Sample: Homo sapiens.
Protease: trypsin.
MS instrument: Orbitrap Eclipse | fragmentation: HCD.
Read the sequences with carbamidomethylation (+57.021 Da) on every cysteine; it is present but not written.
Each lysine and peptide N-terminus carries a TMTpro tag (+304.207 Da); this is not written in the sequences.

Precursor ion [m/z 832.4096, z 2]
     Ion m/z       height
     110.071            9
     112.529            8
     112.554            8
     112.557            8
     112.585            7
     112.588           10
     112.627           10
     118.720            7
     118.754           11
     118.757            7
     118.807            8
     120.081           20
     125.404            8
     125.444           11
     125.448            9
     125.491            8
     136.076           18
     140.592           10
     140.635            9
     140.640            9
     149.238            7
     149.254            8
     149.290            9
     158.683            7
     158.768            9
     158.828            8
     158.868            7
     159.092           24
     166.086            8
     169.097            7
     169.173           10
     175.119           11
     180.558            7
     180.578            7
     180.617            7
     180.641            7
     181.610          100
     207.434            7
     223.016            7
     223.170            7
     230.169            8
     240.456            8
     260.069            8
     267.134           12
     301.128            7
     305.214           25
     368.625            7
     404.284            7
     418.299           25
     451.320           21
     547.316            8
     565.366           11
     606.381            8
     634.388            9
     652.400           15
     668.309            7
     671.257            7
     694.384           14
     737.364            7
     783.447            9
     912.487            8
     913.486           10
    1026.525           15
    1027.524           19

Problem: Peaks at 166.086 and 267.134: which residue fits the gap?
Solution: Observed difference: 101.048. Matching residue: threonine (T). Residue mass: 101.048.

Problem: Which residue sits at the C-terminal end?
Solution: F = phenylalanine.

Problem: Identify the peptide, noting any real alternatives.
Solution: LFSMENWGGATF, probability 99%

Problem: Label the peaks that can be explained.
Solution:
166.086,y1
267.134,y2
418.299,b1
565.366,b2
652.400,b3
783.447,b4
912.487,b5
1026.525,b6
634.388,b3-H2O
301.128,int. WGG
120.081,Imm-F
159.092,Imm-W
305.214,whole tag
1027.524,b6 13C

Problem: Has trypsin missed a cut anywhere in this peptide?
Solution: Zero.